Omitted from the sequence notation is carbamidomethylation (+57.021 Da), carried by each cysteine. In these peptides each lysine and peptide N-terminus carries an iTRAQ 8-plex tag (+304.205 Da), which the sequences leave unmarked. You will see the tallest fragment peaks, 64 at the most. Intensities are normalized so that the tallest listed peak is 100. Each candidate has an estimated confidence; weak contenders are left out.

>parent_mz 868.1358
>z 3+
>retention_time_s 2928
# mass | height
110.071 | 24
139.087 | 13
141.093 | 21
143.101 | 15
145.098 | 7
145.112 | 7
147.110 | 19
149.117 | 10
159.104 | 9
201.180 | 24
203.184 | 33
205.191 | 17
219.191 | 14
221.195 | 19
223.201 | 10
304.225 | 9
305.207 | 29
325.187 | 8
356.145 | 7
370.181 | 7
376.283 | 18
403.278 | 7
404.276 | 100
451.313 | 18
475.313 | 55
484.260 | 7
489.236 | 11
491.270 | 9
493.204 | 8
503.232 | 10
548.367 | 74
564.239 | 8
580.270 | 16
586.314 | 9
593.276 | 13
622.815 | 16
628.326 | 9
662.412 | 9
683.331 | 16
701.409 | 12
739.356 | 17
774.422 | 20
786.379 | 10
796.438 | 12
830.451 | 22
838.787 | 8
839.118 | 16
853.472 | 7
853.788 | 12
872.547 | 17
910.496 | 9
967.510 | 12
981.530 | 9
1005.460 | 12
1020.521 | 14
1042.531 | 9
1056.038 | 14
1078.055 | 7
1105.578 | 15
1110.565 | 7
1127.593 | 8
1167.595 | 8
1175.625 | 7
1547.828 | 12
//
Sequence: not identified
Observed mass: 2601.386 Da

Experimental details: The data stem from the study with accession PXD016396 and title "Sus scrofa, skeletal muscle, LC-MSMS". The sample analysed here came from Sus scrofa domesticus. Conditions of this sample: run type: fraction series; strain: Duroc x Landrace x Large White crossbred; material: longissimus dorsi skeletal muscle; multiplexed diets: control (1.31% lysine), lysine deficiency (0.83% lysine), lysine rescue, pooled reference; fraction: 12. Enzyme: trypsin. Note that the data were acquired on Orbitrap Fusion with HCD fragmentation.